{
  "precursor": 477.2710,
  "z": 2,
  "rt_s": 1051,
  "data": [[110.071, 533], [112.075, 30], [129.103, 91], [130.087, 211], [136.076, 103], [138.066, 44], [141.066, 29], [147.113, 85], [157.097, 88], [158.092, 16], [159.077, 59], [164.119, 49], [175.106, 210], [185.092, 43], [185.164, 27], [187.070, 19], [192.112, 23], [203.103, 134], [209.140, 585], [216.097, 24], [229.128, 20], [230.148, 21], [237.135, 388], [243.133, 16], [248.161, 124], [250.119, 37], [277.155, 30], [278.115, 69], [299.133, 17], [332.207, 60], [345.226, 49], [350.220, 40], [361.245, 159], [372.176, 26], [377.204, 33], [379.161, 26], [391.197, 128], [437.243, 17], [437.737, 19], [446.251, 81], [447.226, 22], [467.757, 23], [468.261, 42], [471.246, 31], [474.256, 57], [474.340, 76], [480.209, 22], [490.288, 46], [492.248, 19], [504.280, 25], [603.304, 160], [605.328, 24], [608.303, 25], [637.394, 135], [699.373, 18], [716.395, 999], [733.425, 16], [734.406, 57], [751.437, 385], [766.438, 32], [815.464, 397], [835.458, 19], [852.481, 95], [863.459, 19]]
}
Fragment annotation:
mz,ion
147.113,y1
248.161,y2
361.245,y3
637.394,y5
751.437,y6
852.481,y7
203.103,b2
480.209,b4
129.103,y1-H2O
130.087,y1-NH3
230.148,y2-H2O
733.425,y6-H2O
734.406,y6-NH3
835.458,y7-NH3
185.092,b2-H2O
299.133,b3-H2O
175.106,a2
468.261,precursor-H2O(2+)
379.161,internal-TNY
391.197,internal-NYI
492.248,internal-TNYI
504.280,internal-NYIL
136.076,imm(Y)
First choice: TTNYILTK [0.99]
PTMs: none | Calculated monoisotopic mass: 952.5229 Da | Termini: one end was not made by the enzyme | Order not fixed by the main ion series: none

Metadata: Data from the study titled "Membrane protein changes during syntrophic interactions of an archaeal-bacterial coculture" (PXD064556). Organisms in this study: Nitratidesulfovibrio vulgaris str. Hildenborough and Methanococcus maripaludis S2. Experimental condition: treatment: monoculture; material: whole cells; medium: CCMA medium, anaerobic, 37 °C; time: stationary phase. The sample was digested using trypsin. Fragment spectra were generated by HCD and measured on Orbitrap Exploris 480.